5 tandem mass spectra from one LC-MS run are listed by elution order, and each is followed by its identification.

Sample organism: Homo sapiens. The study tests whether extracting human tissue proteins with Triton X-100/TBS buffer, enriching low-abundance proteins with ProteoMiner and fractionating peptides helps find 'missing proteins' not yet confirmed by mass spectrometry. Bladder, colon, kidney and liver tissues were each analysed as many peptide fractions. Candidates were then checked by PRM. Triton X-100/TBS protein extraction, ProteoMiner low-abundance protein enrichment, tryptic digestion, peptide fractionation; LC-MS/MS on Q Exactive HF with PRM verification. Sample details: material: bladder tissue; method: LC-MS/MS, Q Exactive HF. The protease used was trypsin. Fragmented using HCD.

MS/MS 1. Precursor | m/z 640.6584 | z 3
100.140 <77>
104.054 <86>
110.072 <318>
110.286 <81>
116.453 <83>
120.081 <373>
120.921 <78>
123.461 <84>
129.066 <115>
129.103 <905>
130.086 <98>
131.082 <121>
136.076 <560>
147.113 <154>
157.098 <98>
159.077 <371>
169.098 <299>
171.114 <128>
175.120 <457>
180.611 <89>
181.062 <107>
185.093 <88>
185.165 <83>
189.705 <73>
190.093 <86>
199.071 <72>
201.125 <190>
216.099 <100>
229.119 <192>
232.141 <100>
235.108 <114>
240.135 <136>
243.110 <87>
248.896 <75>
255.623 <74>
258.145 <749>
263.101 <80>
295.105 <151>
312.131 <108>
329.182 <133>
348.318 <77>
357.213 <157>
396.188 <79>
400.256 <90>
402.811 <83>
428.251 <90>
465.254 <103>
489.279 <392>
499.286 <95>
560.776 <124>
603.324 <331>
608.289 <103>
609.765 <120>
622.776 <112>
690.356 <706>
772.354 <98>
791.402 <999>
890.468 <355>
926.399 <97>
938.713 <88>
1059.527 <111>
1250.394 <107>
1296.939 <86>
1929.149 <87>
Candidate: SAVVAAGGGSSGQVTSNGSIGR picked at isotope +1 (0.90)
Observed mass: 1918.953 Da (M+1 peak)
Marked peaks:
100.140 <77> = ?
104.054 <86> = ?
110.072 <318> = ?
110.286 <81> = ?
116.453 <83> = ?
120.081 <373> = ?
120.921 <78> = ?
123.461 <84> = ?
129.066 <115> = int. AG
129.103 <905> = ?
130.086 <98> = ?
131.082 <121> = a2
136.076 <560> = ?
147.113 <154> = ?
157.098 <98> = ?
159.077 <371> = b2
169.098 <299> = ?
171.114 <128> = int. AV
175.120 <457> = y1
180.611 <89> = ?
181.062 <107> = ?
185.093 <88> = ?
185.165 <83> = ?
189.705 <73> = ?
190.093 <86> = ?
199.071 <72> = ?
201.125 <190> = int. VT
216.099 <100> = ?
229.119 <192> = ?
232.141 <100> = y2
235.108 <114> = ?
240.135 <136> = b3-H2O
243.110 <87> = int. AGGG
248.896 <75> = ?
255.623 <74> = ?
258.145 <749> = b3
263.101 <80> = ?
295.105 <151> = ?
312.131 <108> = ?
329.182 <133> = int. QVT
348.318 <77> = ?
357.213 <157> = b4
396.188 <79> = ?
400.256 <90> = a5
402.811 <83> = ?
428.251 <90> = b5
465.254 <103> = ?
489.279 <392> = y5
499.286 <95> = b6
560.776 <124> = ?
603.324 <331> = y6
608.289 <103> = ?
609.765 <120> = ?
622.776 <112> = ?
690.356 <706> = y7
772.354 <98> = ?
791.402 <999> = y8
890.468 <355> = y9
926.399 <97> = ?
938.713 <88> = ?
1059.527 <111> = ?
1250.394 <107> = ?
1296.939 <86> = ?
1929.149 <87> = ?

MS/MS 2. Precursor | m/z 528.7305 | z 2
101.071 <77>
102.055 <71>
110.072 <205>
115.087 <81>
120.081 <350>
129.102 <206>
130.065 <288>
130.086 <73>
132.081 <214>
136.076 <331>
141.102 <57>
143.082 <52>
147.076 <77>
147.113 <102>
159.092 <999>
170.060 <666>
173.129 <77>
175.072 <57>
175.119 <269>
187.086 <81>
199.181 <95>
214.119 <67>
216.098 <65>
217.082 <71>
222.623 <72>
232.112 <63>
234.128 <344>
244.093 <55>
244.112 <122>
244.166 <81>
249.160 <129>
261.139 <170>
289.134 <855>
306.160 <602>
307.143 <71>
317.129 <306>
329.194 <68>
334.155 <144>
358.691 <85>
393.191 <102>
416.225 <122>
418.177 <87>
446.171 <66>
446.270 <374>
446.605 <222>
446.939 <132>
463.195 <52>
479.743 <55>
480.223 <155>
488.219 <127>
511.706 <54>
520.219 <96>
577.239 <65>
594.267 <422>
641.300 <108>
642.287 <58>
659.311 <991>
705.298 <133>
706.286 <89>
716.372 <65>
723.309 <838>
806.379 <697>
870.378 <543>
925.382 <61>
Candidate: WFENSAM[+15.9949]R (0.99)
Observed mass: 1055.446 Da
Marked peaks:
101.071 <77> = ?
102.055 <71> = immonium E
110.072 <205> = ?
115.087 <81> = ?
120.081 <350> = immonium F
129.102 <206> = ?
130.065 <288> = ?
130.086 <73> = ?
132.081 <214> = ?
136.076 <331> = ?
141.102 <57> = ?
143.082 <52> = ?
147.076 <77> = ?
147.113 <102> = ?
159.092 <999> = immonium W
170.060 <666> = ?
173.129 <77> = ?
175.072 <57> = ?
175.119 <269> = y1
187.086 <81> = ?
199.181 <95> = ?
214.119 <67> = ?
216.098 <65> = ?
217.082 <71> = ?
222.623 <72> = ?
232.112 <63> = ?
234.128 <344> = ?
244.093 <55> = ?
244.112 <122> = ?
244.166 <81> = ?
249.160 <129> = ?
261.139 <170> = ?
289.134 <855> = ?
306.160 <602> = a2
307.143 <71> = ?
317.129 <306> = ?
329.194 <68> = y3-CH4SO
334.155 <144> = b2
358.691 <85> = ?
393.191 <102> = y3
416.225 <122> = y4-CH4SO
418.177 <87> = ?
446.171 <66> = ?
446.270 <374> = ?
446.605 <222> = ?
446.939 <132> = ?
463.195 <52> = b3
479.743 <55> = ?
480.223 <155> = y4
488.219 <127> = ?
511.706 <54> = ?
520.219 <96> = prec-NH3++
577.239 <65> = b4
594.267 <422> = y5
641.300 <108> = ?
642.287 <58> = ?
659.311 <991> = y6-CH4SO
705.298 <133> = y6-H2O
706.286 <89> = y6-NH3
716.372 <65> = ?
723.309 <838> = y6
806.379 <697> = y7-CH4SO
870.378 <543> = y7
925.382 <61> = ?

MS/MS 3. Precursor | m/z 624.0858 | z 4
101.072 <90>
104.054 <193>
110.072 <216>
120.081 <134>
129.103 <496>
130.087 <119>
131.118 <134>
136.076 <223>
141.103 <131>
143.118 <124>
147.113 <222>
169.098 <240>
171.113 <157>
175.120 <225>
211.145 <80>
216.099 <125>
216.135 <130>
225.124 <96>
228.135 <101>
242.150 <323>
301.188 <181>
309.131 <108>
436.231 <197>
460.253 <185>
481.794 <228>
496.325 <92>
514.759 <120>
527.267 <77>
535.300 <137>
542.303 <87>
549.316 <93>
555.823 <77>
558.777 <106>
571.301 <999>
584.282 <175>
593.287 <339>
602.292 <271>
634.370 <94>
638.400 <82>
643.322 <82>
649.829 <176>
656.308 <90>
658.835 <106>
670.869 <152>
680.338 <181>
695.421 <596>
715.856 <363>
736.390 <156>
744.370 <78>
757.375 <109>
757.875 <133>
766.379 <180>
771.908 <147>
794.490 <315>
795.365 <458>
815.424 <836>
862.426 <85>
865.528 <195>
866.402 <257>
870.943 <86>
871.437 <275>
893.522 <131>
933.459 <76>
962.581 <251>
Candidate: GNHLLVHEESSINTPAVGAAHVIK (0.99)
Observed mass: 2492.314 Da
Marked peaks:
101.072 <90> = ?
104.054 <193> = ?
110.072 <216> = immonium H
120.081 <134> = ?
129.103 <496> = y1-H2O
130.087 <119> = y1-NH3
131.118 <134> = ?
136.076 <223> = ?
141.103 <131> = ?
143.118 <124> = ?
147.113 <222> = y1
169.098 <240> = ?
171.113 <157> = ?
175.120 <225> = ?
211.145 <80> = ?
216.099 <125> = ?
216.135 <130> = ?
225.124 <96> = ?
228.135 <101> = int. AVG
242.150 <323> = ?
301.188 <181> = ?
309.131 <108> = b3
436.231 <197> = ?
460.253 <185> = ?
481.794 <228> = y10++
496.325 <92> = y4
514.759 <120> = ?
527.267 <77> = ?
535.300 <137> = b5
542.303 <87> = ?
549.316 <93> = ?
555.823 <77> = ?
558.777 <106> = b10++
571.301 <999> = ?
584.282 <175> = ?
593.287 <339> = b11-H2O++
602.292 <271> = b11++
634.370 <94> = b6
638.400 <82> = y6
643.322 <82> = ?
649.829 <176> = b12-H2O++
656.308 <90> = ?
658.835 <106> = b12++
670.869 <152> = ?
680.338 <181> = ?
695.421 <596> = y7
715.856 <363> = b13++
736.390 <156> = ?
744.370 <78> = ?
757.375 <109> = b14-H2O++
757.875 <133> = b14-NH3++
766.379 <180> = b14++
771.908 <147> = ?
794.490 <315> = y8
795.365 <458> = ?
815.424 <836> = ?
862.426 <85> = ?
865.528 <195> = y9
866.402 <257> = ?
870.943 <86> = ?
871.437 <275> = ?
893.522 <131> = ?
933.459 <76> = ?
962.581 <251> = y10

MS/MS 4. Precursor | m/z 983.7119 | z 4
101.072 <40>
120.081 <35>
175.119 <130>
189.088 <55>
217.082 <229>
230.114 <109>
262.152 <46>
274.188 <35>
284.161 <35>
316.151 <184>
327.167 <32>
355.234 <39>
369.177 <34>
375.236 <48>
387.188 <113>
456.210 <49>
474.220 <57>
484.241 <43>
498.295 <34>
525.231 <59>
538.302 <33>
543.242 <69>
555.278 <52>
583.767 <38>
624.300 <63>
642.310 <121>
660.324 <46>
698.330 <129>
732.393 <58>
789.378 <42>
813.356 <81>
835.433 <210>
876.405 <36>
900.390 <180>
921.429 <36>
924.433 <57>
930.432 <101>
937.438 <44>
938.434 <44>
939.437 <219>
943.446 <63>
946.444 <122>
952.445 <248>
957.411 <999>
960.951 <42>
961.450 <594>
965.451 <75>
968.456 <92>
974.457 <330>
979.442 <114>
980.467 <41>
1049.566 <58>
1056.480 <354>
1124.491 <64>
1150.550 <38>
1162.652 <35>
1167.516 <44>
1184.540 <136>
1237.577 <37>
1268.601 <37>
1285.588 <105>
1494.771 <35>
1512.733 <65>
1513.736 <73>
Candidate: SEVASSVFSSSSTQGVTNHAPLSGESLTQVGSDC[+57.0215]YTVR (0.90)
Observed mass: 3930.818 Da
Marked peaks:
101.072 <40> = immonium Q
120.081 <35> = immonium F
175.119 <130> = y1
189.088 <55> = a2
217.082 <229> = b2
230.114 <109> = int. TQ
262.152 <46> = ?
274.188 <35> = y2
284.161 <35> = ?
316.151 <184> = b3
327.167 <32> = ?
355.234 <39> = ?
369.177 <34> = b4-H2O
375.236 <48> = y3
387.188 <113> = b4
456.210 <49> = b5-H2O
474.220 <57> = b5
484.241 <43> = int. PLSGE
498.295 <34> = ?
525.231 <59> = ?
538.302 <33> = y4
543.242 <69> = b6-H2O
555.278 <52> = ?
583.767 <38> = y10-H2O++
624.300 <63> = ?
642.310 <121> = b7-H2O
660.324 <46> = b7
698.330 <129> = y5
732.393 <58> = ?
789.378 <42> = b8-H2O
813.356 <81> = y6
835.433 <210> = ?
876.405 <36> = b9-H2O
900.390 <180> = y7
921.429 <36> = ?
924.433 <57> = ?
930.432 <101> = ?
937.438 <44> = ?
938.434 <44> = ?
939.437 <219> = ?
943.446 <63> = ?
946.444 <122> = ?
952.445 <248> = ?
957.411 <999> = y8
960.951 <42> = ?
961.450 <594> = ?
965.451 <75> = ?
968.456 <92> = ?
974.457 <330> = ?
979.442 <114> = ?
980.467 <41> = ?
1049.566 <58> = ?
1056.480 <354> = y9
1124.491 <64> = ?
1150.550 <38> = b24-H2O++
1162.652 <35> = ?
1167.516 <44> = y10-NH3
1184.540 <136> = y10
1237.577 <37> = y23-NH3++
1268.601 <37> = ?
1285.588 <105> = y11
1494.771 <35> = ?
1512.733 <65> = ?
1513.736 <73> = ?

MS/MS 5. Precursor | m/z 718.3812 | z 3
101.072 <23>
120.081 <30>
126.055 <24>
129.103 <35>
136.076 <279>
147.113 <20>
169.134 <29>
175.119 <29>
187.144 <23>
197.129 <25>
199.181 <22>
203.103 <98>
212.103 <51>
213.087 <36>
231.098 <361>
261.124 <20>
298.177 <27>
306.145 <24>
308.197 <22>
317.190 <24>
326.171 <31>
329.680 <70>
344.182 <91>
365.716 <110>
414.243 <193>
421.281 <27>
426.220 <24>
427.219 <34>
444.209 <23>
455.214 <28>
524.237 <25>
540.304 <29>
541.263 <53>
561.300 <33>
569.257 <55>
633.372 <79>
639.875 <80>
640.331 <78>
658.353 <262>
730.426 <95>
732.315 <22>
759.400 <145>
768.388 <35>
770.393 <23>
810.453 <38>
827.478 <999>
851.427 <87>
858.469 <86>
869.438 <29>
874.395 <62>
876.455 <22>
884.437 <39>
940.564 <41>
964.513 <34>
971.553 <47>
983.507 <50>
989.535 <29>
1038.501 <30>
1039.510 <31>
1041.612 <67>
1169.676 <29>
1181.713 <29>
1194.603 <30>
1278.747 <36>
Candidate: TELPVTENVQTIPPPYVVR picked at isotope +1 (0.85)
Observed mass: 2152.122 Da (M+1 peak)
Marked peaks:
101.072 <23> = immonium Q
120.081 <30> = ?
126.055 <24> = ?
129.103 <35> = ?
136.076 <279> = immonium Y
147.113 <20> = ?
169.134 <29> = int. PV-CO
175.119 <29> = y1
187.144 <23> = ?
197.129 <25> = int. PV
199.181 <22> = ?
203.103 <98> = a2
212.103 <51> = ?
213.087 <36> = b2-H2O
231.098 <361> = b2
261.124 <20> = int. PY
298.177 <27> = int. PVT
306.145 <24> = ?
308.197 <22> = int. IPP
317.190 <24> = y5++
326.171 <31> = b3-H2O
329.680 <70> = ?
344.182 <91> = b3
365.716 <110> = y6++
414.243 <193> = y7++
421.281 <27> = ?
426.220 <24> = ?
427.219 <34> = int. PVTE
444.209 <23> = int. VTEN
455.214 <28> = ?
524.237 <25> = ?
540.304 <29> = b5
541.263 <53> = int. PVTEN
561.300 <33> = ?
569.257 <55> = ?
633.372 <79> = y5
639.875 <80> = ?
640.331 <78> = int. PVTENV
658.353 <262> = ?
730.426 <95> = y6
732.315 <22> = ?
759.400 <145> = ?
768.388 <35> = ?
770.393 <23> = b7
810.453 <38> = y7-NH3
827.478 <999> = y7
851.427 <87> = ?
858.469 <86> = ?
869.438 <29> = ?
874.395 <62> = ?
876.455 <22> = ?
884.437 <39> = b8
940.564 <41> = y8
964.513 <34> = ?
971.553 <47> = ?
983.507 <50> = b9
989.535 <29> = ?
1038.501 <30> = ?
1039.510 <31> = ?
1041.612 <67> = y9
1169.676 <29> = y10
1181.713 <29> = ?
1194.603 <30> = b11-H2O
1278.747 <36> = ?